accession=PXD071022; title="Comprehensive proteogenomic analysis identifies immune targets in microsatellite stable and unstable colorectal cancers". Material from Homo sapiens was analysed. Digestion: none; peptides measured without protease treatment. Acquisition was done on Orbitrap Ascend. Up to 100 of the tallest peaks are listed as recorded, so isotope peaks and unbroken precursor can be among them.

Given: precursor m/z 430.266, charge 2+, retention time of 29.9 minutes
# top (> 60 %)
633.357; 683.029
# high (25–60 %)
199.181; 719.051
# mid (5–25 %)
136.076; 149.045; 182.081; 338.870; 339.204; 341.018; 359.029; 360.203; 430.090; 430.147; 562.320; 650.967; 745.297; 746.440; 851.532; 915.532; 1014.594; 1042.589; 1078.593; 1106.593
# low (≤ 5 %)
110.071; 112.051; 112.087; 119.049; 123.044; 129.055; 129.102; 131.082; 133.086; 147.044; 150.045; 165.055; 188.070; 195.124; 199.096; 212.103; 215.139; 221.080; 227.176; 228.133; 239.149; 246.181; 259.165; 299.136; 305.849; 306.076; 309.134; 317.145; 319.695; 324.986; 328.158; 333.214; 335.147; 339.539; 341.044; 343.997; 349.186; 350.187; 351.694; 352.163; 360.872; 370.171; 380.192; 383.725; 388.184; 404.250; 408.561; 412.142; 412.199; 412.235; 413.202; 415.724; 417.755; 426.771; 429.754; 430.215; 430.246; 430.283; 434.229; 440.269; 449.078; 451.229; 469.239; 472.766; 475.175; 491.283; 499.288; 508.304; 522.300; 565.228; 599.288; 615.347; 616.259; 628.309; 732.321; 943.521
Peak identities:
| m/z | ion |
|---|---|
| 246.181 | y2 +VK |
| 333.214 | y3 +S |
| 404.250 | y4 +A |
| 491.283 | y5 +S |
| 562.320 | y6 +A |
| 633.357 | y7 +A |
| 746.440 | y8 +I |
| 227.176 | b2 +II |
| 129.102 | y1-H2O |
| 615.347 | y7-H2O |
| 199.181 | a2 |
| 317.145 | int(ASAS) |
Sequence: IIAASASVK
Posterior probability: 99%
Could also be: none in contention
Modified residues: none
Molecular formula: C38H70N10O12
Monoisotopic mass: 858.5175 Da
Matched intensity: 23%
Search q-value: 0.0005
Source protein: Formin-like protein 3 (FMNL3, Q8IVF7)
Species: Homo sapiens
Observed mass: 858.517 Da
Order not fixed by the main ion series: V8-K9